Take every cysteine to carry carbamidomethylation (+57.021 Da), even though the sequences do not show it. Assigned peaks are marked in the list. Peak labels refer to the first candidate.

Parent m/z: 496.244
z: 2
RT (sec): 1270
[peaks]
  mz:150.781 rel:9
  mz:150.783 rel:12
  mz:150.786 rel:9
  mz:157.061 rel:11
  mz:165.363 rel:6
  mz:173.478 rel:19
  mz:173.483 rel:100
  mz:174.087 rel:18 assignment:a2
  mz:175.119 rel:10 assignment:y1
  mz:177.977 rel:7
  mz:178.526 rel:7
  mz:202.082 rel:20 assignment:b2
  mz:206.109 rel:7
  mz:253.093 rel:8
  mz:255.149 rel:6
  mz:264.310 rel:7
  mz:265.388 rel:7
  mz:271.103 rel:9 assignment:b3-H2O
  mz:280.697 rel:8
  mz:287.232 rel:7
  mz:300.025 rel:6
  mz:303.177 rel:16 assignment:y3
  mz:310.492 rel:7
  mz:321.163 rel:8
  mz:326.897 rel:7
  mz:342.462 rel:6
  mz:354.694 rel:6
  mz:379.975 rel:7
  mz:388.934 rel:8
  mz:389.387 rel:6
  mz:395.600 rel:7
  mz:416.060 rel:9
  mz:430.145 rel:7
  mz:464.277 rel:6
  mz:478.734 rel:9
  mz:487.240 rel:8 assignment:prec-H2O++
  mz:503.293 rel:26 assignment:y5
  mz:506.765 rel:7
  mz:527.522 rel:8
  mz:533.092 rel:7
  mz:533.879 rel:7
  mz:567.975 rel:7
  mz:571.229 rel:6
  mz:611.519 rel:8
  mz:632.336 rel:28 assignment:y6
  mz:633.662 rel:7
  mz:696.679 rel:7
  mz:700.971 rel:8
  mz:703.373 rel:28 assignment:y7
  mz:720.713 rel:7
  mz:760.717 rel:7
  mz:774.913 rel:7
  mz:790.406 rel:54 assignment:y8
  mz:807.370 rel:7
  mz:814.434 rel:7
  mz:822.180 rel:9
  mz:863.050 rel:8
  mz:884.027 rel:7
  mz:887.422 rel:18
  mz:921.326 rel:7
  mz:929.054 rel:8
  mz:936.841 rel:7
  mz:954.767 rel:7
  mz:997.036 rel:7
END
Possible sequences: {"NSSAESLGAR": "99%"}
Bonds covered: 6 of 9
Source protein: ACT domain-containing protein (CHLRE_13g571300v5, A0A2K3CZS3)
Protein's organism: Chlamydomonas reinhardtii
Observed mass: 990.473 Da

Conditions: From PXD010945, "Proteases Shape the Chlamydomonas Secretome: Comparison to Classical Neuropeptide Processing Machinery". The sample was prepared from Chlamydomonas reinhardtii. The sample: material: soluble secretome of mating gametes; extract: SDS-PAGE gel slice, tryptic digest. The digestion used trypsin. For these measurements the instrument was Orbitrap Fusion and fragmentation was done by HCD.